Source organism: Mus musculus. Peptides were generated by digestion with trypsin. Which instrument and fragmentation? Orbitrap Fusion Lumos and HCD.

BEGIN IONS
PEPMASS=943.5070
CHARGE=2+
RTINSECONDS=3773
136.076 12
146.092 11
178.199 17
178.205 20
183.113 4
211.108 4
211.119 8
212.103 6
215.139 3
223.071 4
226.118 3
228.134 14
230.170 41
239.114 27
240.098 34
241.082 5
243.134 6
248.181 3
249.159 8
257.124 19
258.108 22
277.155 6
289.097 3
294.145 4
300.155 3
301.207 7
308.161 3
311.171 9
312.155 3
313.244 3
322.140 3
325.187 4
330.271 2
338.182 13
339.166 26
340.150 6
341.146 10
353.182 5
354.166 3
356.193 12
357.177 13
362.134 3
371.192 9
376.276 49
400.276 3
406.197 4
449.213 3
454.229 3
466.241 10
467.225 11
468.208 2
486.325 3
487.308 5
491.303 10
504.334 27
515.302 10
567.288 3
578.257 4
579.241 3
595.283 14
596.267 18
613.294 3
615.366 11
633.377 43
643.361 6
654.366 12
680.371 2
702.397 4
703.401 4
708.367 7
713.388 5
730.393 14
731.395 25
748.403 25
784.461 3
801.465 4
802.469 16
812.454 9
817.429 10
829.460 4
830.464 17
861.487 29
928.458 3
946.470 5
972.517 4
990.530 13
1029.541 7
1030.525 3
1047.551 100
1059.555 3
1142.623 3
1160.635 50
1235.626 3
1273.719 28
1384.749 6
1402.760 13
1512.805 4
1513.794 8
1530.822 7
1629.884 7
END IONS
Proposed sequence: QQVQELLGELDEQK(tmt) [high]
Modifications: a TMT 6/10/11-plex tag on K14; Chemical formula: C78[13C]4H137N20[15N]O29; Calculated monoisotopic mass: 1884.9996 Da; Precursor mass error: -0.1 ppm; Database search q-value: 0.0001; Source protein: Epidermal growth factor receptor substrate 15 (Eps15, P42567); Residues: 392-405
Fragment assignments: 1047.55 -> y7 | 1160.64 -> y8 | 376.28 -> y1 | 633.38 -> y3 | 230.17 -> cleaved tag | 240.10 -> b2-NH3 | 861.49 -> y5 | 1273.72 -> y9 | 504.33 -> y2 | 239.11 -> b2-H2O | 339.17 -> b3-NH3 | 748.40 -> y4 | 258.11 -> internal QE | 257.12 -> b2 | 596.27 -> b5-NH3 | 595.28 -> b5-H2O | 730.39 -> y4-H2O | 228.13 -> internal QV | 357.18 -> internal VQE | 990.53 -> y6 | 338.18 -> b3-H2O | 1402.76 -> y10 | 356.19 -> b3 | 615.37 -> y3-H2O | 467.23 -> b4-NH3 | 466.24 -> b4-H2O | 371.19 -> internal QEL | 1513.79 -> y11-NH3 | 1530.82 -> y11 | 1029.54 -> y7-H2O | 708.37 -> b6-H2O | 1629.88 -> y12 | 243.13 -> internal EL | 1384.75 -> y10-H2O | 353.18 -> internal QEL-H2O | 487.31 -> y2-NH3 | 972.52 -> y6-H2O | 1512.81 -> y11-H2O | 1142.62 -> y8-H2O | 1030.53 -> y7-NH3 | 215.14 -> internal EL-CO | 300.16 -> internal LGE | 613.29 -> b5 | 486.33 -> y2-H2O | 1235.63 -> b11-H2O